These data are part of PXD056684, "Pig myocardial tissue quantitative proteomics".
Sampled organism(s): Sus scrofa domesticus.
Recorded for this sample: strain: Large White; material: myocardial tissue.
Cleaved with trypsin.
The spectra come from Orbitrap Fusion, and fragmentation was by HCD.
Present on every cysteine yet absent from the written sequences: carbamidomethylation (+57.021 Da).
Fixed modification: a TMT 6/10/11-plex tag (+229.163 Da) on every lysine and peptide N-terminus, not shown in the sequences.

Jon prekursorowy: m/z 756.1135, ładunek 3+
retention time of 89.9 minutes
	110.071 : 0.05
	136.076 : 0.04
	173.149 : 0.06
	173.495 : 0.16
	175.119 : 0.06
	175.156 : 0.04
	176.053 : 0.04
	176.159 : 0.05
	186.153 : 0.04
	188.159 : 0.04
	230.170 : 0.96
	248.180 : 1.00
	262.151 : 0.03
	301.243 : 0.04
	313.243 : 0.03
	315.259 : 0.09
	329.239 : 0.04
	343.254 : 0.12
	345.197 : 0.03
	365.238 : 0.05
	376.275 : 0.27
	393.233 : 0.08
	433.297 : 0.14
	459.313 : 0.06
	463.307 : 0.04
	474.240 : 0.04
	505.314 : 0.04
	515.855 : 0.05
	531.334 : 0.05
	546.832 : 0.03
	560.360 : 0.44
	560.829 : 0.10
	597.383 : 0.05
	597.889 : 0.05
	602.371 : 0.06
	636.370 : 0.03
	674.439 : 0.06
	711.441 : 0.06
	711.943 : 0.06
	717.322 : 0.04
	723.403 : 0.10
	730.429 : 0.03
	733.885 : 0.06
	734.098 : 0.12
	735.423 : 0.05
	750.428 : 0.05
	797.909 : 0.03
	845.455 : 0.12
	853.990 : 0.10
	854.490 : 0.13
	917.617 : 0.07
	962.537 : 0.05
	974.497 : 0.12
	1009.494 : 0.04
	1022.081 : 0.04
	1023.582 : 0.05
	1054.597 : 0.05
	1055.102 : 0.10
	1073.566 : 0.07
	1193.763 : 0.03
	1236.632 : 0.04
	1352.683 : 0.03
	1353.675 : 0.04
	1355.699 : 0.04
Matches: {"ISTAQDEVYLKPSK": "very high"}
Mods: only the fixed ones
Molecular formula: C94[13C]12H175N20[15N]3O30
Calculated monoisotopic mass: 2265.3189 Da
Bond coverage: 12 of 13
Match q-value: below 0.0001
Order not fixed by the main ion series: S2-T3
Fragment matches:
136.076: Imm-Y
230.170: whole tag
315.259: a1
343.254: b1
376.275: y1
459.313: y4++
463.307: y2
515.855: y5++
531.334: b3
560.360: y3
597.383: y6++
597.889: y6++ M+1
602.371: b4
711.441: y8++
711.943: y8++ M+1
730.429: b5
845.455: b6
853.990: b11++
854.490: b11++ M+1
917.617: y4
962.537: y13++
974.497: b7
1073.566: b8
1193.763: y6
1236.632: b9